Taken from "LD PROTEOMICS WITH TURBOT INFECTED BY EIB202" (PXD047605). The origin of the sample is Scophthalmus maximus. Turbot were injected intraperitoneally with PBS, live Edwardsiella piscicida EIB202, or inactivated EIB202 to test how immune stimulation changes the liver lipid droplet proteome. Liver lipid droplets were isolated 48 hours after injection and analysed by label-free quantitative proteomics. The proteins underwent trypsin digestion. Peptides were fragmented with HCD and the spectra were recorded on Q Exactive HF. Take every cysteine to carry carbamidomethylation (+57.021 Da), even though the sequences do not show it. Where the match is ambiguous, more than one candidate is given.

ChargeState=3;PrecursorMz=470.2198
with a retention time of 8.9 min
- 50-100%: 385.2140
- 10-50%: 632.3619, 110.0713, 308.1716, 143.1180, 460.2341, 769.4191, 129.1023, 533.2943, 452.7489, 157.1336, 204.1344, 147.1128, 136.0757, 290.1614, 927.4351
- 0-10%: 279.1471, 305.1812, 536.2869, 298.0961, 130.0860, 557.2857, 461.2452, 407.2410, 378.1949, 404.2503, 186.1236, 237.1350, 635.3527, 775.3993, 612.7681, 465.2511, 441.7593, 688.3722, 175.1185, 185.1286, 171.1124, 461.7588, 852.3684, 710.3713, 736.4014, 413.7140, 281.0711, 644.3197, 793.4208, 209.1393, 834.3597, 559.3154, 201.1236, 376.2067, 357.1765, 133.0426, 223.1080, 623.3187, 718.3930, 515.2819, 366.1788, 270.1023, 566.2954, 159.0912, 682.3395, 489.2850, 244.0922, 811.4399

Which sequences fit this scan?
ALCHPGESPPMGR
Assignment confidence: 0.99

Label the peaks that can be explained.
- H immonium, 110.0713
- C(cam) immonium, 133.0426
- a2, 157.1336
- y1, 175.1185
- b2, 185.1286
- y5++, 279.1471
- y4, 460.2341
- y5, 557.2857
- y11++, 612.7681
- y6, 644.3197
- b8-H2O, 834.3597
- b8, 852.3684
- y9, 927.4351
Probably co-isolated: GIHVEVTGK, charge 2, m/z 470.27; its peaks: y1 147.1128, b2 171.1124, y2 204.1344, y3 305.1812, b3 308.1716, y4 404.2503, b4 407.2410, y5 533.2943, b5 536.2869, y6 632.3619, b6 635.3527, b7 736.4014, y7 769.4191, b8 793.4208